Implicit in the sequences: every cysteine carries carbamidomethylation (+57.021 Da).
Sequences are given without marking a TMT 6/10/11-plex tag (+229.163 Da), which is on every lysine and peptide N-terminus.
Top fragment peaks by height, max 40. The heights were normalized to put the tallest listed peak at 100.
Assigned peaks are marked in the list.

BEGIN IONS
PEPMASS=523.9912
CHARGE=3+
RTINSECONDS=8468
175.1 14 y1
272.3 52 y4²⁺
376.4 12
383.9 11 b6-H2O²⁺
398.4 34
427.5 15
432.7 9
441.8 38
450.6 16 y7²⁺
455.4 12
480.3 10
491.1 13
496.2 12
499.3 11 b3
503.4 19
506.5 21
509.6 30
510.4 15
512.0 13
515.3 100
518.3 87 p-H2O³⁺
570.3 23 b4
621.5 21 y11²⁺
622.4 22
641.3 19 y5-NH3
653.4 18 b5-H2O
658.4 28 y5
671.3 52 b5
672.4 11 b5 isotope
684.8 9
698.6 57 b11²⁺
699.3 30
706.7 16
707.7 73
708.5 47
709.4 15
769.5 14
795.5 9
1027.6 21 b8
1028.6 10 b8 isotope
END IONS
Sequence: VVAATLQDVIRR
How sure: almost certain, 99%
Modified residues: only the fixed ones
Molecular formula: C66[13C]4H125N20[15N]O19
Calculated mass: 1568.9565 Da
Share of listed intensity explained: 43%
Cleavages seen: 7 of 11
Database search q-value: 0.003
Organism: Rattus norvegicus
Precursor neutral mass: 1568.952 Da
Termini: one end was not made by the enzyme
Residues the ladder does not order: V2-A3, L6-Q7, V9-R11

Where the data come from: The sample under study is from Rattus norvegicus. The sample: strain: Han Wistar (RjHan:WI); time: 12 weeks on diet; diet: CDAA and CSAA animals mixed in one TMT plex. The protease here was trypsin. Run on Orbitrap Fusion Lumos, fragmented with CID. Low-resolution MS/MS; allow 0.5 m/z on fragment masses.